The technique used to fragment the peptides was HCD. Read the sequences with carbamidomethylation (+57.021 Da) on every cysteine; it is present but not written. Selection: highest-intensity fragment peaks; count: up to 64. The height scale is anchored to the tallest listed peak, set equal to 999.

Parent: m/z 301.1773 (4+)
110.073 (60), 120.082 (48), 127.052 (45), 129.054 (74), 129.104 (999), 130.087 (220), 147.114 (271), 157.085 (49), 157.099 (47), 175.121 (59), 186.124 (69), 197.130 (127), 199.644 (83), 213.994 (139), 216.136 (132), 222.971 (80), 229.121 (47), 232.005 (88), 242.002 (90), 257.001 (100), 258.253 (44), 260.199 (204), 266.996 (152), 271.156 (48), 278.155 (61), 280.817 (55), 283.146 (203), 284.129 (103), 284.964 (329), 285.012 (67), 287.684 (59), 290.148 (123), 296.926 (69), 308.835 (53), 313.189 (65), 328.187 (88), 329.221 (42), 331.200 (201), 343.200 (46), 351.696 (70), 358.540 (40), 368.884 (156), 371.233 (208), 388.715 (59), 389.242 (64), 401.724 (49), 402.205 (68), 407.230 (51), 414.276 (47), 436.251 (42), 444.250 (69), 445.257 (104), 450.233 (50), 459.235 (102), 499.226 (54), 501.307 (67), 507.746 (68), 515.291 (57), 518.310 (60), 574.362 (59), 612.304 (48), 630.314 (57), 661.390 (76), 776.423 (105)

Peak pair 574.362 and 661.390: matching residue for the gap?
Gap of 87.028 observed, consistent with residue mass 87.032 for serine (S).

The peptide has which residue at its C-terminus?
K (lysine).

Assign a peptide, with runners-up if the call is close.
PSKLDSGKELK
Estimated confidence: firm

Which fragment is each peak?
- 129.104: y1-H2O+
- 130.087: y1-NH3+
- 147.114: y1+
- 157.099: b3++
- 260.199: y2+
- 271.156: b5++
- 287.684: y5++
- 313.189: b3+
- 329.221: internal SKL
- 331.200: y6++
- 368.884: y10+++
- 371.233: y3-H2O+
- 388.715: y7++
- 389.242: y3+
- 402.205: internal SGKE
- 407.230: b8++
- 436.251: y8-H2O++
- 444.250: internal SKLD
- 445.257: y8++
- 574.362: y5+
- 661.390: y6+
- 776.423: y7+

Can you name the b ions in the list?
b3, b5 and b8.

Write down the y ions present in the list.
y1, y2, y3, y5, y6, y7, y8 and y10.